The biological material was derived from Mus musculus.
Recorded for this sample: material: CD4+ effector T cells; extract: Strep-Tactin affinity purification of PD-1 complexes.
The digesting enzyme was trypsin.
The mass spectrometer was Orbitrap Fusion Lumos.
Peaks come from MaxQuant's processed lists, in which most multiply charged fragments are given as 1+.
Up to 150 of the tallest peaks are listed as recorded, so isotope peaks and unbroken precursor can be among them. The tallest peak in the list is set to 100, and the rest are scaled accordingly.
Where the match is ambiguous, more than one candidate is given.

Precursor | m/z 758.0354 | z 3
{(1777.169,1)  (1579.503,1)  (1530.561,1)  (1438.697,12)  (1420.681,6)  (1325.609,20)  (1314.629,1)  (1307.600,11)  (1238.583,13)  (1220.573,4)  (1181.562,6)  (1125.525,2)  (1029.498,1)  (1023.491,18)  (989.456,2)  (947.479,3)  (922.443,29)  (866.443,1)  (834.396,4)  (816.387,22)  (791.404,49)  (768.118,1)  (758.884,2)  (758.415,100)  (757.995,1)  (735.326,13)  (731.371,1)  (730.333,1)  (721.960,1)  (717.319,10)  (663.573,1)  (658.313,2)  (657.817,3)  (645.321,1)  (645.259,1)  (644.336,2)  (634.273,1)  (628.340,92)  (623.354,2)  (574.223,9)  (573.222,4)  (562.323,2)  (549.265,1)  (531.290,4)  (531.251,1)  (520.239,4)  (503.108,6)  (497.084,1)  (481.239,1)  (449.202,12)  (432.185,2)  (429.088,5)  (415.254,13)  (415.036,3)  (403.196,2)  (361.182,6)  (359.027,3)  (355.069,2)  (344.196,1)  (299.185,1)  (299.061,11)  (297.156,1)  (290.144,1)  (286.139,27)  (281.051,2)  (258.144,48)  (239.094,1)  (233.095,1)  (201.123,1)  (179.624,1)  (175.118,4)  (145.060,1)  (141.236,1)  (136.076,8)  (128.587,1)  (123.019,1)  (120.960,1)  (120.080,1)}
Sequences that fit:
1) (+57.02)-DLYANTVLSGGTTMYPGIADR 30%
2) (+57.02)-DLYANTVLSGGTTMYPGLADR 30%
3) D(+57.02)LYANTVLSGGTTMYPGIADR 15%
Neutral mass: 2271.084 Da
Explained peaks (best match): 175.118 y1, 290.144 y2, 361.182 y3, 531.290 y5, 628.340 y6, 791.404 y7, 922.443 y8, 1023.491 y9, 1181.562 y11, 1238.583 y12, 1325.609 y13, 1438.697 y14, 286.139 b2, 449.202 b3, 520.239 b4, 735.326 b6, 834.396 b7, 947.479 b8, 1220.573 y12-H2O, 1307.600 y13-H2O, 1420.681 y14-H2O, 717.319 b6-H2O, 816.387 b7-H2O, 145.060 a1, 258.144 a2, 201.123 int TV, 233.095 int TM, 136.076 Imm-Y